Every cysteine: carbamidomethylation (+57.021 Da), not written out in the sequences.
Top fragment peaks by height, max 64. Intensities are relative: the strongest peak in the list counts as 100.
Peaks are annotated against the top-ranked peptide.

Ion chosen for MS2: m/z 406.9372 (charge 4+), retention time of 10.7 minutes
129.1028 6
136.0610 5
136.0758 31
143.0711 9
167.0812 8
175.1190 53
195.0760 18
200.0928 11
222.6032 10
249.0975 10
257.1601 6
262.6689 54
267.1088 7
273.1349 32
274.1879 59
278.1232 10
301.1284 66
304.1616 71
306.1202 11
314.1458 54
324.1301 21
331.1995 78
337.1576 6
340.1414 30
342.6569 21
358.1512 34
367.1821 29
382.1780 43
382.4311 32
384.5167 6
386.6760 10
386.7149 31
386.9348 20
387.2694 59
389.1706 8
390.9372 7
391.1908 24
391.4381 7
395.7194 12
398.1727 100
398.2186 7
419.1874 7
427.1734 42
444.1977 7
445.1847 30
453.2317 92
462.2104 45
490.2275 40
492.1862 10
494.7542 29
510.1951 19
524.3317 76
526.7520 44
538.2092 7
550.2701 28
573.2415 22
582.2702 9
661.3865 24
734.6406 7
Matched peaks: 175.1190 -> y1 +R | 274.1879 -> y2 +V | 387.2694 -> y3 +I | 524.3317 -> y4 +H | 262.6689 -> y4^2 | 661.3865 -> y5 +H | 331.1995 -> y5^2 | 395.7194 -> y6^2 +E | 453.2317 -> y7^2 +D | 526.7520 -> y8^2 +M[Oxidation] | 301.1284 -> b2 +HY | 358.1512 -> b3 +G | 445.1847 -> b4 +S | 573.2415 -> b5 +Q | 257.1601 -> y2-17 | 386.7149 -> y6-18^2 | 494.7542 -> y8-64^2 | 582.2702 -> y9-17^2 | 340.1414 -> b3-18 | 427.1734 -> b4-18 | 278.1232 -> b5-18^2 | 273.1349 -> a2 | 390.9372 -> prec-64^4 | 249.0975 -> internal-EH-18 | 267.1088 -> internal-EH | 136.0758 -> imm. Y
Peptide call: HYGSQM[Oxidation]DEHHIVR
Confidence in the match: very high, 99%
Chemical formula: C68H101N23O22S; Monoisotopic mass: 1623.7212 Da; Precursor error: -0.9 ppm; Matched intensity: 57%; Bonds covered: 11 of 12; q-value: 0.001; From protein: Aminomethyltransferase (gcvT, Q7N197); Residues: 29-41; Species: Photorhabdus laumondii; Precursor neutral mass: 1623.720 Da

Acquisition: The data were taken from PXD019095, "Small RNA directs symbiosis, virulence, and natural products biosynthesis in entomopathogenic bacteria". The biological material was derived from Photorhabdus laumondii. Enzyme: trypsin. Tandem mass spectra were obtained on Q Exactive.